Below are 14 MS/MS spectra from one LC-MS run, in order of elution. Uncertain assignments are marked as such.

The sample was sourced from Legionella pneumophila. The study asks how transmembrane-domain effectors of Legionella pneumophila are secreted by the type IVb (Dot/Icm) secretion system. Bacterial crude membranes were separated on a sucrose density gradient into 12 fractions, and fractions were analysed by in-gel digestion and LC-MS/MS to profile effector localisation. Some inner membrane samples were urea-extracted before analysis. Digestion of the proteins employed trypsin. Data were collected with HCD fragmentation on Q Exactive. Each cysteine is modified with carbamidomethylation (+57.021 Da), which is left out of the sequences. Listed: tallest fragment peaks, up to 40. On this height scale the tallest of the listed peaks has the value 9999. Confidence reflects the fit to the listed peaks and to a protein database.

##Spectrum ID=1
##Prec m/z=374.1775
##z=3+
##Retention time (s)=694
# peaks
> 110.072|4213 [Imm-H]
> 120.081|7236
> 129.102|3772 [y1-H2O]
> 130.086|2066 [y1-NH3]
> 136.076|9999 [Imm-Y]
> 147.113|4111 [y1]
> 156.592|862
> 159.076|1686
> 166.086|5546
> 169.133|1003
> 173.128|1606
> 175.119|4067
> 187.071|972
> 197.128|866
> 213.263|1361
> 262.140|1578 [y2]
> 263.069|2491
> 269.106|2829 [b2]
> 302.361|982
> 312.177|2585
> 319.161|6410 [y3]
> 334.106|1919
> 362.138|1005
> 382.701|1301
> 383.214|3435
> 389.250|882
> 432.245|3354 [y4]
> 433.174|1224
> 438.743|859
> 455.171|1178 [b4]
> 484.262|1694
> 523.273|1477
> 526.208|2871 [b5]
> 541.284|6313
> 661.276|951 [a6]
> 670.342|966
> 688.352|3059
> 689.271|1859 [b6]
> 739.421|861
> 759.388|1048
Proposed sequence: MHGEAYIGDK
Assignment confidence: 90%

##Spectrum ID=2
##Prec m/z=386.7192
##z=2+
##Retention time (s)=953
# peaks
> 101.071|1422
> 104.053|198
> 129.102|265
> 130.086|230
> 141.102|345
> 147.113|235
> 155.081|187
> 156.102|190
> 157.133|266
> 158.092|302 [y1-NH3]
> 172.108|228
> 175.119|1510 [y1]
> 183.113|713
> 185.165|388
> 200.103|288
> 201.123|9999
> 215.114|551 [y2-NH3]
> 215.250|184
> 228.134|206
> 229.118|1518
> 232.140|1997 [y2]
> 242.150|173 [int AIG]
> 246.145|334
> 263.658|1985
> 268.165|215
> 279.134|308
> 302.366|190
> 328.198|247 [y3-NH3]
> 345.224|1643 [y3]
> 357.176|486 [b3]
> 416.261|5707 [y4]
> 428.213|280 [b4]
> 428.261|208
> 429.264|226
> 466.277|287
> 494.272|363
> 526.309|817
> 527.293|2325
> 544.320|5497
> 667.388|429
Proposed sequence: LENAIGR
Assignment confidence: 55%
Next best: LNEAIGR, probability 5%
The order of two neighbouring residues is in doubt.

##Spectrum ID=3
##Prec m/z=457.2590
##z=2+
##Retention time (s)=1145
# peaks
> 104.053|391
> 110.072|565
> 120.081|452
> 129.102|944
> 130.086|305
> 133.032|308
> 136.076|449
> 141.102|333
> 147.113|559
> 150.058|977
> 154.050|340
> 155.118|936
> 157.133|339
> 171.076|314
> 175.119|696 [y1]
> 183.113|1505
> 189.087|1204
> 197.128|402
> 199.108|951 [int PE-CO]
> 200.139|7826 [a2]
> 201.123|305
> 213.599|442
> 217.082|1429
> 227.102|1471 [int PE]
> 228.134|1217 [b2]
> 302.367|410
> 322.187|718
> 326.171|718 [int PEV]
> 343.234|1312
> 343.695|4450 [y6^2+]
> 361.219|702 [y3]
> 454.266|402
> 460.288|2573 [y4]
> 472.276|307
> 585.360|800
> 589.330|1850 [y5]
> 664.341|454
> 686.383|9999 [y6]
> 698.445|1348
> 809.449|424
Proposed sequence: NLPEVVSR
Assignment confidence: 90%

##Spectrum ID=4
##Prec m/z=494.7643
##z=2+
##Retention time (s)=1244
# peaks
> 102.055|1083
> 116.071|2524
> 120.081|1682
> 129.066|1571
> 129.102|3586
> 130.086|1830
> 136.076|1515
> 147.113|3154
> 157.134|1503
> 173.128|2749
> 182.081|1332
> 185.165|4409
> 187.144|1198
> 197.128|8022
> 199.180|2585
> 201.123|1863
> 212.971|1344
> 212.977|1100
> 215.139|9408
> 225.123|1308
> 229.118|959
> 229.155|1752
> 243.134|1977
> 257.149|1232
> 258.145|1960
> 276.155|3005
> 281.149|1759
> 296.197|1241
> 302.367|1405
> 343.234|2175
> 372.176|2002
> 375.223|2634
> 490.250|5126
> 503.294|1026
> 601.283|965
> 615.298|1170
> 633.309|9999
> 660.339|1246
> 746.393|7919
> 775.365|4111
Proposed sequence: none found

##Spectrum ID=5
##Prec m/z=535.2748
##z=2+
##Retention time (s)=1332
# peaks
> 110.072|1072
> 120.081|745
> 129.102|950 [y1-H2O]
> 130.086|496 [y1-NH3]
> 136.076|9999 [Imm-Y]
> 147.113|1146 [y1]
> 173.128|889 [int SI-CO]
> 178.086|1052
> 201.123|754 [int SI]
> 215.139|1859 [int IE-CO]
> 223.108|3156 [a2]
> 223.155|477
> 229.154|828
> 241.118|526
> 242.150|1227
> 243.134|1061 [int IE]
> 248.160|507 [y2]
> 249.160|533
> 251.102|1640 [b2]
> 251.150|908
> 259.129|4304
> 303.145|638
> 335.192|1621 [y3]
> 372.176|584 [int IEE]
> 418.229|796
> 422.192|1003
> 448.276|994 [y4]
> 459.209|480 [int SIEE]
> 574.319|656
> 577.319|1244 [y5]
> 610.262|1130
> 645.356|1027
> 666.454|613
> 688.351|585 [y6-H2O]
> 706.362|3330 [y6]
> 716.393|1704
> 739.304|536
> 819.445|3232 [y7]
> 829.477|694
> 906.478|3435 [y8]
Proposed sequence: YSIEEISTK
Assignment confidence: 99%

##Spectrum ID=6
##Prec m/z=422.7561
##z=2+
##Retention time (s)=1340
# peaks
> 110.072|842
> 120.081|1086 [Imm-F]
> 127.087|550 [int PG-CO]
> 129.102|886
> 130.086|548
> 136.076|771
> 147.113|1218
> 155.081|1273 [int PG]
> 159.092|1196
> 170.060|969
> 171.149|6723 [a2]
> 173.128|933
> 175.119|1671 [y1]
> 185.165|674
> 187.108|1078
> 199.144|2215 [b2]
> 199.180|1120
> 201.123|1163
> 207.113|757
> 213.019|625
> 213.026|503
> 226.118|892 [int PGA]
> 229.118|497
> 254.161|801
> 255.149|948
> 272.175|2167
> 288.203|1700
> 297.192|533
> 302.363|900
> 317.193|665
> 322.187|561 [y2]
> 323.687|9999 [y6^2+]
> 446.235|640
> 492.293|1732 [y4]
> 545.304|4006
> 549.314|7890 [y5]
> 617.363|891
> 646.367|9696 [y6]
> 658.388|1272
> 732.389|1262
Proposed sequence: VVPGAVFR
Assignment confidence: 85%

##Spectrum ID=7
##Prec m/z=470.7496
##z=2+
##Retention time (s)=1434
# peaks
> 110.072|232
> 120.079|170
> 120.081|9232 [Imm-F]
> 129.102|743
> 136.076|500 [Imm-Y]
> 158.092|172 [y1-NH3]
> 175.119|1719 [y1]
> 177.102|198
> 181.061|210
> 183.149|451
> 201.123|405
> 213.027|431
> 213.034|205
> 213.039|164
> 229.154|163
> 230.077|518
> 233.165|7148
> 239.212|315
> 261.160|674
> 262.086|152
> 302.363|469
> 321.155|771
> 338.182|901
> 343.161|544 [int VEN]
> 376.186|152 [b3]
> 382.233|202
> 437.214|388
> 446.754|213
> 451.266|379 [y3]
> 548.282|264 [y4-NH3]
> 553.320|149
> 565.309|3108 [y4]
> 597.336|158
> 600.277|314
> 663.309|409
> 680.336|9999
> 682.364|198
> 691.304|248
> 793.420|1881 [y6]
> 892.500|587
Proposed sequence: FVENYIR
Assignment confidence: 65%
Next best: FVENIYR, probability 5%
The order of two neighbouring residues is in doubt.

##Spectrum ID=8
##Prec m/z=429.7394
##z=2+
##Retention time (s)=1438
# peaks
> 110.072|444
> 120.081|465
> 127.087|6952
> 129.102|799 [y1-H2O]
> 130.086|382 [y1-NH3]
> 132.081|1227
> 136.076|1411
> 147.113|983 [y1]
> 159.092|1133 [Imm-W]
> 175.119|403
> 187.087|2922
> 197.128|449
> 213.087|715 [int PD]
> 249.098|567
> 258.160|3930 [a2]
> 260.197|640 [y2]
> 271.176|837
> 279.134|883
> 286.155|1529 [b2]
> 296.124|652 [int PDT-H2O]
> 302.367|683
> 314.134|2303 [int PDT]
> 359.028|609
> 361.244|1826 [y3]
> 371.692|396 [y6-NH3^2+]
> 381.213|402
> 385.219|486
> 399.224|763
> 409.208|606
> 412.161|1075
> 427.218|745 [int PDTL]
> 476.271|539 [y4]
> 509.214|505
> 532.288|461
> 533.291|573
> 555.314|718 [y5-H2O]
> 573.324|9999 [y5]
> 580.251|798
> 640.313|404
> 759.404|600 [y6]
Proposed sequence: VWPDTLK
Assignment confidence: 98%

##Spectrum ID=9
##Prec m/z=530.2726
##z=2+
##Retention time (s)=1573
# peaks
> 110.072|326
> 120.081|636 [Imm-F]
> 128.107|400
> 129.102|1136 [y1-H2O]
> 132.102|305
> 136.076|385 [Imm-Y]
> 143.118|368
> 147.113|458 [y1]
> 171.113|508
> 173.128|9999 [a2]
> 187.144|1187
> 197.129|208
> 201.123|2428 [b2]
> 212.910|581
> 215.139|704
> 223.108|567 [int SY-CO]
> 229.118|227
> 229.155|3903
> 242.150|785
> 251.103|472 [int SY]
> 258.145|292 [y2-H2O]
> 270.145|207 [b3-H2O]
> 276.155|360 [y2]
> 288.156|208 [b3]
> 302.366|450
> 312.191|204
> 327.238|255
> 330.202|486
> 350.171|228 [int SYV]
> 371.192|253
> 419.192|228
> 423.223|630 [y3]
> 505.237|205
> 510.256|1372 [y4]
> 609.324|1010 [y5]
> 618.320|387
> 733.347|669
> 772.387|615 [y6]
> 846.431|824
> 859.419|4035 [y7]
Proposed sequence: SISYVSFEK
Assignment confidence: 99%

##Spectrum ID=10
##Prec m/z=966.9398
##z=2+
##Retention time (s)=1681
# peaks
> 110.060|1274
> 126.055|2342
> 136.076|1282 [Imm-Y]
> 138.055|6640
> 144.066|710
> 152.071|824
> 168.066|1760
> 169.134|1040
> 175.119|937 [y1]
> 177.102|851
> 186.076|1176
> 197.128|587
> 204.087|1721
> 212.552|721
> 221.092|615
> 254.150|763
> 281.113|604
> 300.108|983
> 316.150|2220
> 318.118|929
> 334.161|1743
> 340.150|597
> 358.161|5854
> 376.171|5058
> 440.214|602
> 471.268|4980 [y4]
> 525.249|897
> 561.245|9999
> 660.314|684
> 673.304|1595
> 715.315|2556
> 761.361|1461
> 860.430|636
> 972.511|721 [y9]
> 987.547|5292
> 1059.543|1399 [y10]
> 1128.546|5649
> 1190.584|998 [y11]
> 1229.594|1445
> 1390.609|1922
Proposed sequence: EAYDTYMSSTEAIPQAR
Assignment confidence: 80%

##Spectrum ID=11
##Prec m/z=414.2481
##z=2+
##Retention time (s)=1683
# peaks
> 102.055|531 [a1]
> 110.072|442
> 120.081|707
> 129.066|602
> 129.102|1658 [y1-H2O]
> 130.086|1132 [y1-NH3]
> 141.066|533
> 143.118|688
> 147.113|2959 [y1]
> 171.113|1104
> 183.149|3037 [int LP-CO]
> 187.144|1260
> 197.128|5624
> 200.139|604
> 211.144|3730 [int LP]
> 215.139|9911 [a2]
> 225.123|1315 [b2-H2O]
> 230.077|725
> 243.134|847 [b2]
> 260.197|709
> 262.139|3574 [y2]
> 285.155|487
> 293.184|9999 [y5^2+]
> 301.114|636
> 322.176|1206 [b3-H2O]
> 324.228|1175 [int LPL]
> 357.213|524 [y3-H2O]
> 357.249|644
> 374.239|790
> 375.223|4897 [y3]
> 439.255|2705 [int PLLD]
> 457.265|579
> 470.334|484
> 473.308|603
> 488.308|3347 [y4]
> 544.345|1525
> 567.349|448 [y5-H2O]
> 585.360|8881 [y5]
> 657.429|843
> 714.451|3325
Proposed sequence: ELPLLDK
Assignment confidence: 95%

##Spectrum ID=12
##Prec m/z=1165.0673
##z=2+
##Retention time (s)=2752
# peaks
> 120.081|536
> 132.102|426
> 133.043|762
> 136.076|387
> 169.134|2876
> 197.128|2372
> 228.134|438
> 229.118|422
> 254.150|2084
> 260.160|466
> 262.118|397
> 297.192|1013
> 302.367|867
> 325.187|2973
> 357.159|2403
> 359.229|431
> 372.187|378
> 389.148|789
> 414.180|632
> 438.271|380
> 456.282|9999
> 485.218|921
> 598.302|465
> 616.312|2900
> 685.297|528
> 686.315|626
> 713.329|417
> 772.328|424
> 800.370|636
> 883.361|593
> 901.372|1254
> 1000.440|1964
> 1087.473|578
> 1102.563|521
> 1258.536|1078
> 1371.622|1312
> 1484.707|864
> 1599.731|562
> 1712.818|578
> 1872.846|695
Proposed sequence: no reliable match

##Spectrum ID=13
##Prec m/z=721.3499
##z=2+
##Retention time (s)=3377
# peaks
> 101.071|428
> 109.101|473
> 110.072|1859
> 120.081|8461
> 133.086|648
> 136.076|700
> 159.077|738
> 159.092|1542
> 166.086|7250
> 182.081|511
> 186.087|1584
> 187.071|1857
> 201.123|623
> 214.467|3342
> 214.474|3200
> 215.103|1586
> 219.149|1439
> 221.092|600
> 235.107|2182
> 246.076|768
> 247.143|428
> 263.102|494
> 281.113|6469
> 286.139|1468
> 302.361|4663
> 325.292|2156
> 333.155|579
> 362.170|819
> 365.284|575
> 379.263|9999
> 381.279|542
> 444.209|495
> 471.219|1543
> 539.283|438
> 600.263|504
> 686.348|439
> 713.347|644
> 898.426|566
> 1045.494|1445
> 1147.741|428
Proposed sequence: no confident match

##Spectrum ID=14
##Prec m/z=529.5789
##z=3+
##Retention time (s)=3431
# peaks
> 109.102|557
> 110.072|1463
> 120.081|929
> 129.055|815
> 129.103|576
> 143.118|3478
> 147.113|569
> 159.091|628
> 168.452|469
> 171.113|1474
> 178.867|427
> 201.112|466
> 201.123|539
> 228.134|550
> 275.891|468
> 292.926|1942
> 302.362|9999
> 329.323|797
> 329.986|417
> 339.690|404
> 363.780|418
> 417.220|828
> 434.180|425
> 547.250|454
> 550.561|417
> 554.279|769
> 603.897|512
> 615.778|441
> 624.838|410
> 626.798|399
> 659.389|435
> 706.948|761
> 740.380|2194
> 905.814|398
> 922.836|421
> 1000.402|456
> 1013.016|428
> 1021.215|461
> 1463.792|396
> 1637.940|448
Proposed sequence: unidentified